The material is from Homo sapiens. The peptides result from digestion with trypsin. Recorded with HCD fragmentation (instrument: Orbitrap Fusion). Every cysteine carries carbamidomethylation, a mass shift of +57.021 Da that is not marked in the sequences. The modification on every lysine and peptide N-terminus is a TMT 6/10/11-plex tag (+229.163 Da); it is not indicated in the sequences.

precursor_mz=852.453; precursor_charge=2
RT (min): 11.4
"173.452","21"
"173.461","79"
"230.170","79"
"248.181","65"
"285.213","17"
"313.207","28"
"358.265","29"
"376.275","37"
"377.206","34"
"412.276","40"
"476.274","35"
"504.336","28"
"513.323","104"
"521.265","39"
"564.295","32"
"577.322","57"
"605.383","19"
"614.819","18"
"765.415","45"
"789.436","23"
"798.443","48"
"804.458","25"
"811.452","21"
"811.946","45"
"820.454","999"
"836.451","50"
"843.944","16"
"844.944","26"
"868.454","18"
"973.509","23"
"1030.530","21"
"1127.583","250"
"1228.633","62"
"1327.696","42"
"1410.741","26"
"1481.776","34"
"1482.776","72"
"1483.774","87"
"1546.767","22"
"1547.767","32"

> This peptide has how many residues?
The peptide has 11 residues.

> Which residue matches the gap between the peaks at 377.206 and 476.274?
A gap of 99.068 fits valine (V), residue mass 99.068.

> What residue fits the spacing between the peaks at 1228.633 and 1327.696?
The spacing comes out at 99.063. That corresponds to valine (V), residue mass 99.068.

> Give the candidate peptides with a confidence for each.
{"M(ox)VTPGHACTQK": "secure"}

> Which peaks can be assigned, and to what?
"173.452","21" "?"
"173.461","79" "?"
"230.170","79" "tag ion"
"248.181","65" "?"
"285.213","17" "?"
"313.207","28" "?"
"358.265","29" "y1-H2O"
"376.275","37" "y1"
"377.206","34" "b1"
"412.276","40" "b2-CH4SO"
"476.274","35" "b2"
"504.336","28" "y2"
"513.323","104" "b3-CH4SO"
"521.265","39" "?"
"564.295","32" "y8++"
"577.322","57" "b3"
"605.383","19" "y3"
"614.819","18" "y9++"
"765.415","45" "y4"
"789.436","23" "?"
"798.443","48" "?"
"804.458","25" "b6-CH4SO"
"811.452","21" "?"
"811.946","45" "?"
"820.454","999" "precursor-CH4SO++"
"836.451","50" "y5"
"843.944","16" "precursor-NH3++"
"844.944","26" "?"
"868.454","18" "b6"
"973.509","23" "y6"
"1030.530","21" "y7"
"1127.583","250" "y8"
"1228.633","62" "y9"
"1327.696","42" "y10"
"1410.741","26" "?"
"1481.776","34" "?"
"1482.776","72" "?"
"1483.774","87" "?"
"1546.767","22" "?"
"1547.767","32" "?"

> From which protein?
Fructose-bisphosphate aldolase A (ALDOA, P04075), residues 233 to 243.

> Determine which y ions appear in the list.
y1, y2, y3, y4, y5, y6, y7, y8, y9 and y10.

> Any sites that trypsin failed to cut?
Zero.